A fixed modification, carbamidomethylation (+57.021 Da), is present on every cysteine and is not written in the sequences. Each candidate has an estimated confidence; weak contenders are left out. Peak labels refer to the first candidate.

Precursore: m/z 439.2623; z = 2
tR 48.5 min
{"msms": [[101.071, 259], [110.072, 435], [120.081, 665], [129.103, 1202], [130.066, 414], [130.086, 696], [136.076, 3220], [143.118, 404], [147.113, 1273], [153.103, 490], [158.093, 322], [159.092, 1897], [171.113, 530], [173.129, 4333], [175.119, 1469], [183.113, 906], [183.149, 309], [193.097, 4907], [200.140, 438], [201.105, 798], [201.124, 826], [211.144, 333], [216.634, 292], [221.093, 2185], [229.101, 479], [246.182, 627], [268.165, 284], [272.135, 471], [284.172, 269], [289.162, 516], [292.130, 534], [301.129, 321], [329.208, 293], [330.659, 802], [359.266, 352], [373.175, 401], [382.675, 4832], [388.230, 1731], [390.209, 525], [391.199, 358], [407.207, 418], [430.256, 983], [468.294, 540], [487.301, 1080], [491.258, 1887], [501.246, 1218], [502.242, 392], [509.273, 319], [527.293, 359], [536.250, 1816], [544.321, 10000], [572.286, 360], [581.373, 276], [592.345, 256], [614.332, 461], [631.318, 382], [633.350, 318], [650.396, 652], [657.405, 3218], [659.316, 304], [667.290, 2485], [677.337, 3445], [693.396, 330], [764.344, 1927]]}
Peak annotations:
147.113 → y1
246.182 → y2
359.266 → y3
391.199 → b3
129.103 → y1-18
130.086 → y1-17
501.246 → b4-18
614.332 → b5-18
101.071 → a1
200.140 → a2
430.256 → precursor-18^2+
136.076 → imm(Y)
Proposed sequence: QVYQIVK
Posterior probability: 75%
Not ruled out: none close
Likely interfering peptide: GYIGVVNR (2+, m/z 439.25): y1 175.119, b2 221.093, y2 289.162, y3 388.230, y4 487.301, y5 544.321, y6 657.405

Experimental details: Sampled organism(s): Mus musculus. Conditions of this sample: genotype: wild type; health: healthy. Digestion of the proteins employed trypsin. The measurements used Q Exactive HF-X as the mass spectrometer and HCD for fragmentation.